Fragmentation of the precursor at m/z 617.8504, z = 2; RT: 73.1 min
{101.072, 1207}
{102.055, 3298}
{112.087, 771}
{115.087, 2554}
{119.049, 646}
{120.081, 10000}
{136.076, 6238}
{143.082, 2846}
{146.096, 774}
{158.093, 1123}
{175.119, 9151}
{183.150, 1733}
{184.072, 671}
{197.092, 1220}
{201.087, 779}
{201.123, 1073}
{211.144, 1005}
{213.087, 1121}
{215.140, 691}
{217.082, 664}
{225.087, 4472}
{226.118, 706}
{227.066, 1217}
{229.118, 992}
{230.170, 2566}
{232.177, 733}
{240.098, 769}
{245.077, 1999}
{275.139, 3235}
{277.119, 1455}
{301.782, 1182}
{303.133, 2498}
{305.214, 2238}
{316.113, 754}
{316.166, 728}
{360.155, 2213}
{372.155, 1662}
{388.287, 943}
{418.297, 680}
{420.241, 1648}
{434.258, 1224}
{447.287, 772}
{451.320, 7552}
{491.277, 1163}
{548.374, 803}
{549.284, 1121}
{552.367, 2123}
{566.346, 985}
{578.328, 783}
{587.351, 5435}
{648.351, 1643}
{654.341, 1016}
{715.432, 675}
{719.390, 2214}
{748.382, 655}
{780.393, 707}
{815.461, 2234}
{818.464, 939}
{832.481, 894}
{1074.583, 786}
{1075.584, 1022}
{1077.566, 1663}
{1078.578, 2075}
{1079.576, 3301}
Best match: (tmtpro)-DLDAILDR
Probability: 0.95
Modified residues: a TMTpro tag on the N-terminus
Precursor mass error: -2.2 ppm
Intensity explained: 22%
Bond coverage: 5 of 7
Measured neutral mass: 1233.686 Da
Residues the ladder does not order: L2-D3, L6-D7
Assigned peaks: Imm-R-NH3 at 112.087, y1-NH3+ at 158.093, y1+ at 175.119, intact tag at 305.214, b1+ at 420.241, y5+ at 587.351, b3+ at 648.351, b4+ at 719.390, y7+ at 815.461, b5+ at 832.481

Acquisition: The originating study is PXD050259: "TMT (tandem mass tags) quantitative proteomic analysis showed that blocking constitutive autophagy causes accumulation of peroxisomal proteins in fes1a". Source species: Arabidopsis thaliana. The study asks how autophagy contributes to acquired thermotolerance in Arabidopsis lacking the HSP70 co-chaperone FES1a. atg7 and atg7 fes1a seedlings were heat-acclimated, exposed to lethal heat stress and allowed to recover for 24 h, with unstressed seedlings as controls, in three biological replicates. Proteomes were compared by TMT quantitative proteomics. The sample: material: seedlings; medium: MS solid medium. Protein cleavage by trypsin. Fragmentation was carried out by HCD, with Q Exactive HF as the instrument.